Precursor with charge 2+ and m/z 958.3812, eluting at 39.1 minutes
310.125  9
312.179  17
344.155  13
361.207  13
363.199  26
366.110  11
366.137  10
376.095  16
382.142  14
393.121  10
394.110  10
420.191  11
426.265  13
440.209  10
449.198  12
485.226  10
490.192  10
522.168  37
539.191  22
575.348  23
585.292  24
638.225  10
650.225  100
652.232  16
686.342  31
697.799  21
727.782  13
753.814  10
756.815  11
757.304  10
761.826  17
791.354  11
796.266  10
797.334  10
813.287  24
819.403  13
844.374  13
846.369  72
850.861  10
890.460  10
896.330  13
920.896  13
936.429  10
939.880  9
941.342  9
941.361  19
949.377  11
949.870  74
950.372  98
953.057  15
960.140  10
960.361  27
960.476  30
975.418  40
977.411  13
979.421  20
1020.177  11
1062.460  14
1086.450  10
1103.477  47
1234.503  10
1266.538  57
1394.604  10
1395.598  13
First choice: C(pyrocam)YSQQYQEC(cam)TC(cam)LHR
Reliability: favoured
Precursor neutral mass: 1914.748 Da
Marked peaks:
312.179  y(2)
585.292  y(4)
686.342  y(5)
846.369  y(6)
975.418  y(7)
1103.477  y(8)
1266.538  y(9)
1394.604  y(10)
697.799  y(10)++
761.826  y(11)++
394.110  b(3)
522.168  b(4)
650.225  b(5)
813.287  b(6)
941.342  b(7)
1086.450  y(8)-NH3
376.095  b(3)-H2O
796.266  b(6)-NH3
366.110  a(3)
949.377  precursor-H2O++
949.870  precursor-NH3++
344.155  int SQQ
420.191  int QQY
950.372  precursor-NH3++ isotope
1395.598  y(10) isotope

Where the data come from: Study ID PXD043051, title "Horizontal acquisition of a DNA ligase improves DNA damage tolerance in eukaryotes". The material is from Adineta vaga. Sample details: material: whole animal soluble protein extract. The enzyme used for digestion was trypsin. Instrument for these spectra: timsTOF Pro.